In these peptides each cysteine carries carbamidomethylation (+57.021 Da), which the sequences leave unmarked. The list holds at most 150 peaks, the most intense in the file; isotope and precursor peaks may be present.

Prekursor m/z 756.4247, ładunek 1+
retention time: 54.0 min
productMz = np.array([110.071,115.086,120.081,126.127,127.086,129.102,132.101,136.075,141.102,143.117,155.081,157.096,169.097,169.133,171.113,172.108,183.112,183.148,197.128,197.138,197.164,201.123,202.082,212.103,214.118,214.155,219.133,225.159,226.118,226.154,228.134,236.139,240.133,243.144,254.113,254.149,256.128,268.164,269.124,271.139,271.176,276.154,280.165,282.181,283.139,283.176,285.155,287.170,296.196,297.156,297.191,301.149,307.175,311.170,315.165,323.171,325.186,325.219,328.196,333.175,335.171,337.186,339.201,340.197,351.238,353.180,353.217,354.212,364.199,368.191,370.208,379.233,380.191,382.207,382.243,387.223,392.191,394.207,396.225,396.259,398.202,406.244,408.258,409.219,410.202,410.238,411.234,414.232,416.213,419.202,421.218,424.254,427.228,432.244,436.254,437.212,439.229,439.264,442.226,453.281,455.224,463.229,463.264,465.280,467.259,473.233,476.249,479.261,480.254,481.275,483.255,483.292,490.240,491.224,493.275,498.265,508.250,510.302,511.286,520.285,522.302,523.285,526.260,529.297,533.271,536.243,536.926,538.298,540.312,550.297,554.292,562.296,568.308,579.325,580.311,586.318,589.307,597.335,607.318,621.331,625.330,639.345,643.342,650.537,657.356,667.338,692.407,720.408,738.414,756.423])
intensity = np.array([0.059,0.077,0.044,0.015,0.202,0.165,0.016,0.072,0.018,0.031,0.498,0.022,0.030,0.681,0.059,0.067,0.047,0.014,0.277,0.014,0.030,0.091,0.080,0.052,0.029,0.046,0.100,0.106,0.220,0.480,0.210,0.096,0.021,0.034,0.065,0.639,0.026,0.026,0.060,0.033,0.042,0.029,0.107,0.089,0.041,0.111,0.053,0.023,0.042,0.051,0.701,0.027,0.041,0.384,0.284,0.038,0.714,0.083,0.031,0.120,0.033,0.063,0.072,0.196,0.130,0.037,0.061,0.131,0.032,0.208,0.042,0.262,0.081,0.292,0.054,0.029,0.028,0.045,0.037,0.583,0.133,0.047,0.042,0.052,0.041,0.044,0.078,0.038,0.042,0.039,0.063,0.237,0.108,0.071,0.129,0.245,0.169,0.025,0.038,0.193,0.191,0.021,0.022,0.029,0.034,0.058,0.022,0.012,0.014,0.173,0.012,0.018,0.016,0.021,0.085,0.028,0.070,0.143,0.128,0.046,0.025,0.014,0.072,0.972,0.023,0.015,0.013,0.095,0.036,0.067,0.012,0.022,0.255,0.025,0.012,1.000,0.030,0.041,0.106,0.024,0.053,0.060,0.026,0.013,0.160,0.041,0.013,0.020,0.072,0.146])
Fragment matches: [(132.101, "y1"), (219.133, "y2"), (276.154, "y3"), (333.175, "y4"), (432.244, "y5"), (529.297, "y6"), (586.318, "y7"), (657.356, "y8"), (171.113, "b2"), (228.134, "b3"), (325.186, "b4"), (424.254, "b5"), (481.275, "b6"), (538.298, "b7"), (625.330, "b8"), (201.123, "y2-H2O"), (315.165, "y4-H2O"), (414.232, "y5-H2O"), (511.286, "y6-H2O"), (568.308, "y7-H2O"), (639.345, "y8-H2O"), (307.175, "b4-H2O"), (406.244, "b5-H2O"), (463.264, "b6-H2O"), (520.285, "b7-H2O"), (607.318, "b8-H2O"), (143.117, "a2"), (297.191, "a4"), (396.259, "a5"), (453.281, "a6"), (510.302, "a7"), (597.335, "a8"), (738.414, "precursor-H2O"), (756.423, "precursor"), (202.082, "internal-GGS"), (214.118, "internal-VGG"), (226.118, "internal-AGP"), (254.149, "internal-GPV"), (301.149, "internal-VGGS"), (311.170, "internal-GPVG"), (398.202, "internal-PVGGS")]
Sequence: VAGPVGGSL (confidence 99%)
PTMs: none | Elemental formula: C33H57N9O11 | Monoisotopic mass: 755.4178 Da | Mass error: -0.4 ppm | Bond coverage: 8 of 8

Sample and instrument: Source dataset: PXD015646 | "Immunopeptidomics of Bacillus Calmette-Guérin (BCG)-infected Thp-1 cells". Conditions of this sample: organism: Homo sapiens infected with Mycobacterium bovis BCG; strain: THP-1; material: macrophage-like cells (PMA-differentiated); treatment: infection with BCG-GFP; extract: HLA class I-bound peptides (W6/32 immunoprecipitation); fraction: pooled even HPLC fractions. Undigested sample; no protease applied. Source instrument: Orbitrap Fusion Lumos.